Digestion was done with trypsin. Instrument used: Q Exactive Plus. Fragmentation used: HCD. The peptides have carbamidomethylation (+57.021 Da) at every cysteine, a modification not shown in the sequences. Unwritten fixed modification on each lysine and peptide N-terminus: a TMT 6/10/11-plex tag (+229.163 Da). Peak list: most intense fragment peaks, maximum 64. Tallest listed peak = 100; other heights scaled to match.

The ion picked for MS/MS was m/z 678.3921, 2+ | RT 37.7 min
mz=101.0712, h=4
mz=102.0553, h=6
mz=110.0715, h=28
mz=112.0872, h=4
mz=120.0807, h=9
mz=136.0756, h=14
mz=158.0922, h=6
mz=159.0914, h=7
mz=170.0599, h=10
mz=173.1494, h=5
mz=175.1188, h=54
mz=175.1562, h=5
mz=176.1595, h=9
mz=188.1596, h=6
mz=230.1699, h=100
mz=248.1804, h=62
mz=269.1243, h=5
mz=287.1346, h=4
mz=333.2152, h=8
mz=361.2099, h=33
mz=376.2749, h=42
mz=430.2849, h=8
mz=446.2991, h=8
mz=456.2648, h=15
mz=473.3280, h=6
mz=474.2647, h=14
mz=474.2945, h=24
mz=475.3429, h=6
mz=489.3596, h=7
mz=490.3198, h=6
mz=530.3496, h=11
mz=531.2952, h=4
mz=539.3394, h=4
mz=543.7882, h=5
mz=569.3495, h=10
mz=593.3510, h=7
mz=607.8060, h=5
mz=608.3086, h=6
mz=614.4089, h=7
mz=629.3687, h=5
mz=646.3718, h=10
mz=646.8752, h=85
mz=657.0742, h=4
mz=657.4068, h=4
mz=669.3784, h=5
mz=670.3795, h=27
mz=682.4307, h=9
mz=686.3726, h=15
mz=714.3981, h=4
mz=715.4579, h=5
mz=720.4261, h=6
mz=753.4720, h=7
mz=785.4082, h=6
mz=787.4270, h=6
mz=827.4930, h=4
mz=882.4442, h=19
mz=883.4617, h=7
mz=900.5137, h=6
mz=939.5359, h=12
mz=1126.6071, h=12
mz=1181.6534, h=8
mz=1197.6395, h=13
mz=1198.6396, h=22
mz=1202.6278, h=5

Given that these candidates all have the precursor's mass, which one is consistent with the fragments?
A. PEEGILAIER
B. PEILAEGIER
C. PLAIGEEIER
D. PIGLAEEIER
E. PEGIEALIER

Best fit: B
b and y ion matches: 5 for A, 10 for B, 3 for C, 3 for D and 5 for E.

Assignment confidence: firm
Peaks accounted for:
102.0553: Imm-E
112.0872: Imm-R-NH3
158.0922: y1-NH3
175.1188: y1
230.1699: whole tag
287.1346: y2-NH3
456.2648: b2
474.2647: y4
569.3495: b3
669.3784: precursor-H2O++
682.4307: b4
753.4720: b5
787.4270: y7
900.5137: y8
939.5359: b7
1181.6534: b9